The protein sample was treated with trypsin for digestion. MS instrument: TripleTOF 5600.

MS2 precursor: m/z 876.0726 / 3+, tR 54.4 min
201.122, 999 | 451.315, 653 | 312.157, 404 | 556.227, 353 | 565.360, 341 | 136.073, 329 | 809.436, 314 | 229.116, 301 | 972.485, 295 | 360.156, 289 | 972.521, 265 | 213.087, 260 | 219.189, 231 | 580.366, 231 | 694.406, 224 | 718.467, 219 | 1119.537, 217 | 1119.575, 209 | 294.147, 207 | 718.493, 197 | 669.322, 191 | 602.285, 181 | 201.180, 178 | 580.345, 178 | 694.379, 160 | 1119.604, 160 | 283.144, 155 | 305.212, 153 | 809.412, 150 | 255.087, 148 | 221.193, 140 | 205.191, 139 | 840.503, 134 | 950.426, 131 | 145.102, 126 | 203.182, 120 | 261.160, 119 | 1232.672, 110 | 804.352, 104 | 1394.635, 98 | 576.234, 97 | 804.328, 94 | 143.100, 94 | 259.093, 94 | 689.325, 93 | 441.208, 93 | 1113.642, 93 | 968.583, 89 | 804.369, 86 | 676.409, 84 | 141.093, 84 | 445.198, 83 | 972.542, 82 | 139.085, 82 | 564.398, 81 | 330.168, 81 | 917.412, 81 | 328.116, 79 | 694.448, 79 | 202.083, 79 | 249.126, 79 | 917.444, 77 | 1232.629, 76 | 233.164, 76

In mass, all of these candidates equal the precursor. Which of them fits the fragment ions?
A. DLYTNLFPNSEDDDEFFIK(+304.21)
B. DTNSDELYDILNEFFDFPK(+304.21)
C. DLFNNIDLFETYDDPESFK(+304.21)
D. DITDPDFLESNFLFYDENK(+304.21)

Which one? D, DITDPDFLESNFLFYDENK(+304.21). b and y ions matched: 3 for A, 1 for B, 2 for C and 13 for D.

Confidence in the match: 0.99
Annotated peaks: y1 at 451.315; y2 at 565.360; y3 at 694.406; y4 at 809.436; y5 at 972.485; y6 at 1119.575; y7 at 1232.629; b2 at 229.116; b3 at 330.168; b4 at 445.198; b7 at 804.352; b8 at 917.412; b12 at 1394.635; b3-H2O at 312.157; a2 at 201.122; internal-SN at 202.083; internal-DP at 213.087; internal-FL-CO at 233.164; internal-FL at 261.160; internal-DPD at 328.116; internal-PDF at 360.156; internal-PDFLE at 602.285; Imm-Y at 136.073; intact tag at 305.212